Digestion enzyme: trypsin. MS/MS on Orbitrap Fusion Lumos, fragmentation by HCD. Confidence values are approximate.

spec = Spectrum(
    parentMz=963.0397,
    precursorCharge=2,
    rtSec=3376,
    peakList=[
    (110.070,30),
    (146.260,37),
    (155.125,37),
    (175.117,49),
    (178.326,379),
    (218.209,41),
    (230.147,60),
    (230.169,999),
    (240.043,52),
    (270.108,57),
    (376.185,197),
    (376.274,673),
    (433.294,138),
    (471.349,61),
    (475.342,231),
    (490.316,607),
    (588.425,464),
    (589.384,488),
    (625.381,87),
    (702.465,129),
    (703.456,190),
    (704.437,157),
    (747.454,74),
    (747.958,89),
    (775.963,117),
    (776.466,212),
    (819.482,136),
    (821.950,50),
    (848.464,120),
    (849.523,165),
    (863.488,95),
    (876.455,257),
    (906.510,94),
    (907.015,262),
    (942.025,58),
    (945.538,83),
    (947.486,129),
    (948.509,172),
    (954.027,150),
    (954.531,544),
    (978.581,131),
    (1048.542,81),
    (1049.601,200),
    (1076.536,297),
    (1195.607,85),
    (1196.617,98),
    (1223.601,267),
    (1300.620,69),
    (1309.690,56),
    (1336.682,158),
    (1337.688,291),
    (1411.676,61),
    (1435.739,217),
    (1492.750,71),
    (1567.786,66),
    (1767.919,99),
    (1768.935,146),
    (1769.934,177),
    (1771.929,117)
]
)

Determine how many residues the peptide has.
It contains 15 residues.

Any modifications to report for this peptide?
Yes (acetylation on the N-terminus, a TMT 6/10/11-plex tag on K7 and a TMT 6/10/11-plex tag on K15).

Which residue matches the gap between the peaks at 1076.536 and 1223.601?
That is a gap of 147.065, so it matches phenylalanine (F) (residue mass 147.068).

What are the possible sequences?
[+42.0106]-ASSSGSK[+229.1629]AEFIVGGK[+229.1629]
Confidence in the match: 99%
Other candidates: none close

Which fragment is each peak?
intact tag (230.17), b3-H2O (270.11), y1 (376.27), y2 (433.29), y3 (490.32), y4 (589.38), y5 (702.47), y10^2+ (747.45), y10^2+ isotope (747.96), y11^2+ (775.96), y11^2+ isotope (776.47), y12^2+ (819.48), a7 (848.46), y6 (849.52), b7 (876.46), y14^2+ (906.51), b8 (947.49), prec-H2O^2+ (954.03), prec-NH3^2+ (954.53), y7 (978.58), a9 (1048.54), y8 (1049.60), b9 (1076.54), a10 (1195.61), a10 isotope (1196.62), b10 (1223.60), b11 (1336.68), b12 (1435.74)